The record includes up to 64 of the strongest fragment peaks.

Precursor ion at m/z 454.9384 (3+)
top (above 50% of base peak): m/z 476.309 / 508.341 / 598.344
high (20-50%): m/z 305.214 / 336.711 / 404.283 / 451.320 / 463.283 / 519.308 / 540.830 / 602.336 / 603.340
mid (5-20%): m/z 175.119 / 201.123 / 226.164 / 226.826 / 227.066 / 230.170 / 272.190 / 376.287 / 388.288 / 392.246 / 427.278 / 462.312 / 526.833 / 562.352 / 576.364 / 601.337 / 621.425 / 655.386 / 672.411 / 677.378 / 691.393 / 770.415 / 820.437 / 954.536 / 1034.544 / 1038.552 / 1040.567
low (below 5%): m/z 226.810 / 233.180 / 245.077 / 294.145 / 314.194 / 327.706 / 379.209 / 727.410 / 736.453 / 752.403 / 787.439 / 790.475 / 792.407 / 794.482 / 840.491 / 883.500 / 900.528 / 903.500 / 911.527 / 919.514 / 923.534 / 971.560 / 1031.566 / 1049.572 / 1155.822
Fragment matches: 175.119 = y1+, 272.190 = y4++, 672.411 = y5+, 336.711 = y5++, 787.439 = y6+, 900.528 = y7+, 971.560 = y8+, 392.246 = b1+, 463.283 = b2+, 576.364 = b3+, 691.393 = b4+, 820.437 = b5+, 919.514 = b6+, 314.194 = y2-NH3+, 427.278 = y3-NH3+, 655.386 = y5-NH3+, 327.706 = y5-H2O++, 770.415 = y6-NH3+, 883.500 = y7-NH3+, 954.536 = y8-NH3+, 305.214 = intact tag
Peptide call: [TMTpro]-SAIDEVIRR
Confidence: confident, 99%
PTMs: a TMTpro tag on the N-terminus
Formula: C52[13C]7H104N16[15N]2O18
Error: -1.3 ppm
Share of listed intensity explained: 29%
Bond coverage: 7 of 8
From protein: Hypothetical abductin-like protein (Bd2372, Q6MKL6)
Location: 282-290
Measured neutral mass: 1361.793 Da

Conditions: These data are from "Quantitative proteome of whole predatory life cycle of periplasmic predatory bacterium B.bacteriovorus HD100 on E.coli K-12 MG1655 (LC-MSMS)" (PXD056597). The sample originates from Bdellovibrio bacteriovorus HD100. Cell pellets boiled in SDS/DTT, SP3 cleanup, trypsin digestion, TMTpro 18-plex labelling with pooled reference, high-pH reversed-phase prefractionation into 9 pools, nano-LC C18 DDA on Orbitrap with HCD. Recorded for this sample: strain: HD100 and K-12 MG1655; material: cell pellet; genotype: wild type; medium: Ca/HEPES buffer. Enzymatic digestion was performed using trypsin. The experiment used Orbitrap Fusion Lumos as its mass spectrometer.